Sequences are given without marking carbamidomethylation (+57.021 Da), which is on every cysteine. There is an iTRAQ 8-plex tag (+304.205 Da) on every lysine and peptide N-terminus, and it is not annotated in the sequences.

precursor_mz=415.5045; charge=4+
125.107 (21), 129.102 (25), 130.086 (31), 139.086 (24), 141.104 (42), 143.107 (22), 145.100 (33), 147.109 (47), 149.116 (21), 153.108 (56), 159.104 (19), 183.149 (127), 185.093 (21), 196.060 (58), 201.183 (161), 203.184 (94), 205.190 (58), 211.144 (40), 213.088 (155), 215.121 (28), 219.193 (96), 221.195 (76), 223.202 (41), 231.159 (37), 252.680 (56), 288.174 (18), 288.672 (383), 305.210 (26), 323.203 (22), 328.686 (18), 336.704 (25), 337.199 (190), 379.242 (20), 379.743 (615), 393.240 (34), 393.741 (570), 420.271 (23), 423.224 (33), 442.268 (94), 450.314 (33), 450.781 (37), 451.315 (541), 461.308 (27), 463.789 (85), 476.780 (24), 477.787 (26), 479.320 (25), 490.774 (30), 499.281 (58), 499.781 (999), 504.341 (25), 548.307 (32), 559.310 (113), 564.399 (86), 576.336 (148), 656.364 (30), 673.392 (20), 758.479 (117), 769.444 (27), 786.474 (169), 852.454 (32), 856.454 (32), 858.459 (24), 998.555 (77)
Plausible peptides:
* RDPLPDPLK - very strong
Modified residues: only the fixed ones
Bond coverage: 8 of 8
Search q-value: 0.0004
Fragment annotation: int(PL-28) = 183.15; int(DP-28) = 185.09; int(PL) = 211.14; int(DP) = 213.09; b1(2+) = 231.16; b2(2+) = 288.67; cleaved tag = 305.21; b3-17(2+) = 328.69; b3(2+) = 337.20; b4(2+) = 393.74; int(DPLP) = 423.22; b5(2+) = 442.27; y1 = 451.32; b1 = 461.31; b6-18(2+) = 490.77; b6(2+) = 499.78; b7(2+) = 548.31; b2-17 = 559.31; y2 = 564.40; b2 = 576.34; b3-17 = 656.36; b3 = 673.39; a4 = 758.48; b4-17 = 769.44; b4 = 786.47; b6 = 998.56

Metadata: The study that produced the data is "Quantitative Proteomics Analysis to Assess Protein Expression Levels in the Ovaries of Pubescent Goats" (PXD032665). This sample is of Capra hircus origin. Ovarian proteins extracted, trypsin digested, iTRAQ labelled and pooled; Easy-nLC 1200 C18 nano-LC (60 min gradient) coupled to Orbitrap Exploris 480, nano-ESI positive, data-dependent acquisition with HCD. Recorded for this sample: strain: Anhui white goat; material: ovary; itraq mix: prepubertal and pubertal ovaries. The protein sample was treated with trypsin for digestion.